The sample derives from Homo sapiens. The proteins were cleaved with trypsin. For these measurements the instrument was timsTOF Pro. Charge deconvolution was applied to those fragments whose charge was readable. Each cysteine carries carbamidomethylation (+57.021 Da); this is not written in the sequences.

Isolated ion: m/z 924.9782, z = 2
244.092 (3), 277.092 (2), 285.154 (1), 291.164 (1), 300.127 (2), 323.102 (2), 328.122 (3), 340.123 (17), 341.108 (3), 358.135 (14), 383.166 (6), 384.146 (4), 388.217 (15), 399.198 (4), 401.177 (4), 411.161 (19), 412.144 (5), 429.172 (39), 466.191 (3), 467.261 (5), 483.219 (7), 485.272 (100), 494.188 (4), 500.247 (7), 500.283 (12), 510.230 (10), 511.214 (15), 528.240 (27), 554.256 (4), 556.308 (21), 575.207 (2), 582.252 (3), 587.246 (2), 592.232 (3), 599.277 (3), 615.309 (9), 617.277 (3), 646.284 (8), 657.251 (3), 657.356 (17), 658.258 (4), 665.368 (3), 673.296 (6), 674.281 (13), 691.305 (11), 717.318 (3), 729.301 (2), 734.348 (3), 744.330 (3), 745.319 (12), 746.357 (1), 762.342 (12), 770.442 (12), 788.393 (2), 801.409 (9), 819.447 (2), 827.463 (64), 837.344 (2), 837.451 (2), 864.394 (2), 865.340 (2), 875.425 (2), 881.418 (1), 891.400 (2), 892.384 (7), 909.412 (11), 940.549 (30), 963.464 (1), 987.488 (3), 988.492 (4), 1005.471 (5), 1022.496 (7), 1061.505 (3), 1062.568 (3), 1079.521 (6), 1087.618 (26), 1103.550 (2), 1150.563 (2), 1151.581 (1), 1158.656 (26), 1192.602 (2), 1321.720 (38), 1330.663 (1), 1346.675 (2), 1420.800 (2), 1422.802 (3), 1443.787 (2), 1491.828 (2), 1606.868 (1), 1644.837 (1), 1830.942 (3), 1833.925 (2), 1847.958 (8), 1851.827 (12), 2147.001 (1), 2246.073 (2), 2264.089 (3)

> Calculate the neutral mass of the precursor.
1847.942 Da [(m/z − 1.00728) × 2].

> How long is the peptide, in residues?
18 residues.

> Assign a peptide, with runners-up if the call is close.
* ENNAVYAFLGLTAPPGSK 0.99

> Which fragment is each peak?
{"244.092": "b2", "285.154": "internal NAV", "291.164": "y3", "340.123": "b3-H2O", "341.108": "b3-NH3", "358.135": "b3", "388.217": "y4", "399.198": "internal NNAV", "401.177": "a4", "411.161": "b4-H2O", "412.144": "b4-NH3", "429.172": "b4", "467.261": "y5-H2O", "485.272": "y5", "500.247": "a5", "510.230": "b5-H2O", "511.214": "b5-NH3", "528.240": "b5", "556.308": "y6", "657.356": "y7", "673.296": "b6-H2O", "674.281": "b6-NH3", "691.305": "b6", "734.348": "a7", "744.330": "b7-H2O", "745.319": "b7-NH3", "762.342": "b7", "770.442": "y8", "827.463": "y9", "881.418": "a8", "891.400": "b8-H2O", "892.384": "b8-NH3", "909.412": "b8", "940.549": "y10", "1005.471": "b9-NH3", "1022.496": "b9", "1061.505": "b10-H2O", "1079.521": "b10", "1087.618": "y11", "1158.656": "y12", "1192.602": "b11", "1321.720": "y13", "1346.675": "b13-H2O", "1420.800": "y14", "1491.828": "y15"}

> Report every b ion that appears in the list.
b2, b3, b4, b5, b6, b7, b8, b9, b10 and b11.